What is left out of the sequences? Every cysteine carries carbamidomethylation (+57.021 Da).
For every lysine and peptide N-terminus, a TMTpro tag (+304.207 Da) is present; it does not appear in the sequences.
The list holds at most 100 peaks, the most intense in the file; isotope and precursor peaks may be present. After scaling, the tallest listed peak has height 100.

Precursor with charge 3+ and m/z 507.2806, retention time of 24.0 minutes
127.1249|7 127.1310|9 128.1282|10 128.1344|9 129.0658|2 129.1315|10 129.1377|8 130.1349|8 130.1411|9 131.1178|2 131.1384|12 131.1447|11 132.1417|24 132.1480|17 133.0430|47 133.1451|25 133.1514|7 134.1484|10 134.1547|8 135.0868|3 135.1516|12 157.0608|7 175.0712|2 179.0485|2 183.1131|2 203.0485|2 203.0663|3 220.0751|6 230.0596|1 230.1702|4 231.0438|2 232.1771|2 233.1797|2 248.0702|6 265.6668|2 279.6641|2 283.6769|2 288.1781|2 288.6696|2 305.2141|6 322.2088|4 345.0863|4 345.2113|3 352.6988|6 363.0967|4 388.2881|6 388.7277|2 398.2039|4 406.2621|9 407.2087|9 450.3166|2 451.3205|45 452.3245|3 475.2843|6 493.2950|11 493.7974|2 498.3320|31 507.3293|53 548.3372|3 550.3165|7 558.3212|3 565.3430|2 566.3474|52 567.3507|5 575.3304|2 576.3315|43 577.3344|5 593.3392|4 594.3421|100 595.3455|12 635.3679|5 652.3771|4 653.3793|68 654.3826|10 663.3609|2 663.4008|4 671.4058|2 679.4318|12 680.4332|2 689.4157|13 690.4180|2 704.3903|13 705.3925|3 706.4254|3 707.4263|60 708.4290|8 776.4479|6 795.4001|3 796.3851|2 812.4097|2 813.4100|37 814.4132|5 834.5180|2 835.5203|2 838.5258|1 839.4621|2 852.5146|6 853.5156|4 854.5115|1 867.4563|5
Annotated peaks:
ion	m/z
reporter	127.12
reporter	127.13
reporter	128.13
reporter	128.13
reporter	129.13
reporter	129.14
reporter	130.13
reporter	130.14
reporter	131.14
reporter	131.14
reporter	132.14
reporter	132.15
Imm-C(cam)	133.04
reporter	133.15
reporter	133.15
reporter	134.15
reporter	134.15
reporter	135.15
internal SD-CO	175.07
internal SD	203.07
internal CS-CO	220.08
internal CS-H2O	230.06
internal CS	248.07
y(2)²⁺	283.68
tag ion	305.21
internal CSD-H2O	345.09
internal CSD	363.10
y(4)-H2O²⁺	398.20
b(1)	406.26
y(4)²⁺	407.21
y(1)	451.32
y(1)+i	452.32
b(2)-H2O	475.28
b(2)	493.30
y(2)-H2O	548.34
y(2)	566.35
y(2)+i	567.35
b(3)-H2O	576.33
b(3)-H2O+i	577.33
b(3)	594.34
b(3)+i	595.35
y(3)-H2O	635.37
y(3)	653.38
y(3)+i	654.38
a(4)	679.43
a(4)+i	680.43
b(4)-H2O	689.42
b(4)-H2O+i	690.42
b(4)	707.43
b(4)+i	708.43
y(4)-H2O	795.40
y(4)-NH3	796.39
y(4)	813.41
y(4)+i	814.41
a(5)	839.46
b(5)	867.46
Best match: TSTICSDK, probability 0.99
Modifications: only the fixed ones
Mass error: -0.6 ppm
Bonds covered: 7 of 7
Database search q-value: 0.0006
Observed mass: 1518.820 Da
Specificity: one end was not made by the enzyme
Order not fixed by the main ion series: none

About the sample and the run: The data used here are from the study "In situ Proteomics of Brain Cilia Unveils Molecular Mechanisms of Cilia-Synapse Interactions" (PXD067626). The sample derives from Mus musculus. Recorded for this sample: extract: streptavidin-enriched biotinylated proteins; fraction: fraction 5. Proteins were proteolysed with trypsin. Ions fragmented via HCD.